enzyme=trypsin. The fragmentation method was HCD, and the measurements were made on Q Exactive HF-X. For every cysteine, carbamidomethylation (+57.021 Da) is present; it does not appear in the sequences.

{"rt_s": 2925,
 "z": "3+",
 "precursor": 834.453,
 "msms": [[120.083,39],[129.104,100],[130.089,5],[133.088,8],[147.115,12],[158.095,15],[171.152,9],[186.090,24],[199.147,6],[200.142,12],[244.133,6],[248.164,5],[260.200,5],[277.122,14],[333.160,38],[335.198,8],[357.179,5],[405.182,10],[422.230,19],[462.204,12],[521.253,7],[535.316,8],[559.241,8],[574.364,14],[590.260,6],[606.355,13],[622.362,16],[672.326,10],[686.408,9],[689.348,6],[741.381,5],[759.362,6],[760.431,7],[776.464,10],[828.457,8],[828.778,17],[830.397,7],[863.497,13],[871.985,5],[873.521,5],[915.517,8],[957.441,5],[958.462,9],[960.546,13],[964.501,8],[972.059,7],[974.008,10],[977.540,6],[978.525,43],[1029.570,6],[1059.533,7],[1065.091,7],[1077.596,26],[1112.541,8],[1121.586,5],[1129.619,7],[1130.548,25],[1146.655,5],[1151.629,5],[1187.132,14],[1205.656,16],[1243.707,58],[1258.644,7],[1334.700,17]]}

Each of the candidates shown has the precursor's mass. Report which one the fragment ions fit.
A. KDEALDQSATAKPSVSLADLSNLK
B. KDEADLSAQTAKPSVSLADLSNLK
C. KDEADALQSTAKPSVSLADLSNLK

B
b and y ions that find a matching peak: 20 for A, 24 for B and 20 for C.

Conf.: secure
Assignments: {"147.115": "y1", "260.200": "y2", "574.364": "y5", "760.431": "y7", "873.521": "y8", "960.546": "y9", "1146.655": "y11", "1243.707": "y12", "622.362": "y12^2+", "686.408": "y13^2+", "915.517": "y18^2+", "972.059": "y19^2+", "1029.570": "y20^2+", "1065.091": "y21^2+", "1129.619": "y22^2+", "1187.132": "y23^2+", "244.133": "b2", "559.241": "b5", "672.326": "b6", "759.362": "b7", "830.397": "b8", "958.462": "b9", "1130.548": "b11", "1258.644": "b12", "964.501": "b19^2+", "1121.586": "b22^2+", "129.104": "y1-H2O", "130.089": "y1-NH3", "863.497": "y17-NH3^2+", "521.253": "b10-H2O^2+", "1112.541": "b11-H2O", "828.457": "precursor-H2O^3+", "828.778": "precursor-NH3^3+"}